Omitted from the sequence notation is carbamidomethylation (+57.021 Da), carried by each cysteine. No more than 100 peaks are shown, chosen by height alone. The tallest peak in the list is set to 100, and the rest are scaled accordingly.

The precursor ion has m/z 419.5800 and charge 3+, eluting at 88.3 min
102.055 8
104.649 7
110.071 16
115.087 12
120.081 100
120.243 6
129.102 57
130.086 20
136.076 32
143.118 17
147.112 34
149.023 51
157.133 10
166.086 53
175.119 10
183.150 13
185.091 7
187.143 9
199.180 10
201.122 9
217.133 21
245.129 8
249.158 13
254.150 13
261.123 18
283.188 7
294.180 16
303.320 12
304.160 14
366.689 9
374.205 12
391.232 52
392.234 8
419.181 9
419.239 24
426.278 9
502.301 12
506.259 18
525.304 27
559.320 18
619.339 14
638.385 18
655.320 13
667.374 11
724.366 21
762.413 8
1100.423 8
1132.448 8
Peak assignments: y1 (147.112); y2 (294.180); y3 (391.232); y4 (506.259); y5 (619.339); b5 (525.304); b6 (638.385); y1-H2O (129.102); y1-NH3 (130.086); y3-NH3 (374.205); b5-H2O++ (254.150); immonium F (120.081); y3 isotope (392.234)
Best candidate: ADKPILLDPFK (99%)
Mods: none; Molecular formula: C60H97N13O16; Calculated monoisotopic mass: 1255.7176 Da; Explained intensity: 43%; Bonds covered: 6 of 10; Order not shown by the fragments: A1-I5

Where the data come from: Cleavage enzyme: trypsin. Fragmentation type: HCD.